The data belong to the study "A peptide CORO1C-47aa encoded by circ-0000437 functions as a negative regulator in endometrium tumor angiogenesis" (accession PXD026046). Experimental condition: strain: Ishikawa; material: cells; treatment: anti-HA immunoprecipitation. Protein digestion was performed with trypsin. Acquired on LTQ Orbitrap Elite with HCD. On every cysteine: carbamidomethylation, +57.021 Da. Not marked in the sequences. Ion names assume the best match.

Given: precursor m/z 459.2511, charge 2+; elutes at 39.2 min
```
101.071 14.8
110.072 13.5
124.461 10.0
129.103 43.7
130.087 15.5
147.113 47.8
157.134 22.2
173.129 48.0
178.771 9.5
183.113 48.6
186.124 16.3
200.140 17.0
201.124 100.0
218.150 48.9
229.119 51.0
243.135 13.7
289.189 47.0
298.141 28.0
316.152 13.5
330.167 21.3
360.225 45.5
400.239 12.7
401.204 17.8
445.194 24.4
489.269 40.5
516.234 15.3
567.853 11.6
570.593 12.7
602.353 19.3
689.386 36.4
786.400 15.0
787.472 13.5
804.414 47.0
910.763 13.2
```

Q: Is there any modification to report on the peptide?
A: No, nothing to report.

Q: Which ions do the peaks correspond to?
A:
y1-H2O: 129.10
y1-NH3: 130.09
y1: 147.11
y2-H2O: 200.14
a2: 201.12
y2: 218.15
b2: 229.12
internal LE: 243.14
y3: 289.19
b3-H2O: 298.14
b3: 316.15
internal SLE: 330.17
y4: 360.23
internal SLEA: 401.20
internal DSLE: 445.19
y5: 489.27
y6: 602.35
y7: 689.39
y8-H2O: 786.40
y8: 804.41

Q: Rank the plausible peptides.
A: LDSLEAAAK
Conf.: firm, 99%